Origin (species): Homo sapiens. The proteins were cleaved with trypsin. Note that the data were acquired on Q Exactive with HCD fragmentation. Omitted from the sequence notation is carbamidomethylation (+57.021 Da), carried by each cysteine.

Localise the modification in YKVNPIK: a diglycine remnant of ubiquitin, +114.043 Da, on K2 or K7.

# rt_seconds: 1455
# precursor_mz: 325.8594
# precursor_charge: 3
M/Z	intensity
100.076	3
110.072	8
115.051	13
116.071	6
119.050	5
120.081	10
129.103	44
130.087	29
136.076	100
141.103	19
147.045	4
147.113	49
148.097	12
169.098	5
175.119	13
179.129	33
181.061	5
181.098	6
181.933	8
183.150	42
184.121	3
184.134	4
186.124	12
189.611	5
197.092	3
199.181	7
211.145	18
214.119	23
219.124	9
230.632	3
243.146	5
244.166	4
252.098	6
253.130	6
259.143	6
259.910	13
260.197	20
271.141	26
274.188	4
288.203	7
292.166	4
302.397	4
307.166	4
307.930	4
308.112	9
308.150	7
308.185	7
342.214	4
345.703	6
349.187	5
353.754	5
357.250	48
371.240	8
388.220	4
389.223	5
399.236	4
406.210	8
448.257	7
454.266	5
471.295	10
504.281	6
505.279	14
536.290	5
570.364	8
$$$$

Fits K2, not K7: y_1 at 147.113, y_3^2+ at 179.129 and y_3 at 357.250. The modification resides on K2; written in full, YK[+114.0429]VNPIK.

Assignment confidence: near certain, 99%
Fragment matches: Imm-Y (136.08), y_1 (147.11), y_3 (357.25), y_1-H2O (129.10), int(PI-CO) (183.15), y_3^2+ (179.13), y_1-NH3 (130.09), int(VN) (214.12), y_2 (260.20), int(PI) (211.15), b_3 (505.28), int(VN-CO) (186.12), y_4 (471.30), y_5 (570.36), b_2 (406.21), y_4-NH3 (454.27), int(K[+114.0429]V) (342.21)